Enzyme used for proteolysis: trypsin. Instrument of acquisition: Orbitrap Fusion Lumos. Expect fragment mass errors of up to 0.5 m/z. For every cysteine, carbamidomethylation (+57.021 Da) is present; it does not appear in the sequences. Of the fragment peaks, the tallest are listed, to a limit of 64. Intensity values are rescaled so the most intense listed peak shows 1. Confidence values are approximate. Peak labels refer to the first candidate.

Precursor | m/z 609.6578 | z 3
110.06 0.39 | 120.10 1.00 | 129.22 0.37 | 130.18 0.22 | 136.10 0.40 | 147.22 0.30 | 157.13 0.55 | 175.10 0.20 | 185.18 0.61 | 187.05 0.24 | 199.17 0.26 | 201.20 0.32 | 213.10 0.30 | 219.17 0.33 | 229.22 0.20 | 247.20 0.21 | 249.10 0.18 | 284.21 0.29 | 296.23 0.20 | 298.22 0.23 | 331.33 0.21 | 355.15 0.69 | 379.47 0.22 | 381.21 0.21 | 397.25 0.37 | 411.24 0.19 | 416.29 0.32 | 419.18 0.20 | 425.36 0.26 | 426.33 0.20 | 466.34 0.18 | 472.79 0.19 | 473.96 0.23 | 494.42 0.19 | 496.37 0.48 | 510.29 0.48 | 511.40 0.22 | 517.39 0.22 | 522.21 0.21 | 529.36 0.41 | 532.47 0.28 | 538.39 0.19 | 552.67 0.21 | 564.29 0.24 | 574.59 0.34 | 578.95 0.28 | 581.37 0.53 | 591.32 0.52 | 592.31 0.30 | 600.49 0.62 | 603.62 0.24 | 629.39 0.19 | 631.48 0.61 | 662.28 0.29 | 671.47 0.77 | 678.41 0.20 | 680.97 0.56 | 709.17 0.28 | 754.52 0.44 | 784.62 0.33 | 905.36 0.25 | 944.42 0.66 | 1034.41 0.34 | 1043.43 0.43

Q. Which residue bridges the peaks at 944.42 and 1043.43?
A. The gap equals 99.01 and corresponds to valine (V), which has a residue mass of 99.07.

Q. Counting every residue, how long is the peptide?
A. The peptide is 17 residues long.

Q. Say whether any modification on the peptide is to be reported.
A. No, none to report.

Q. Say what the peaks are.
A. 175.10 is y1 +R | 416.29 is y4 +ALG | 529.36 is y5 +I | 600.49 is y6 +A | 671.47 is y7 +A | 784.62 is y8 +I | 201.20 is b3^2+ +RDE | 629.39 is b5 +EV | 944.42 is b8 +EAD | 472.79 is b8^2+ | 1043.43 is b9 +V | 522.21 is b9^2+ | 578.95 is b10^2+ +I | 157.13 is y1-H2O | 129.22 is a1

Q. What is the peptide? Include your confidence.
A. RDEEVEADVIAAIALGR (0.99)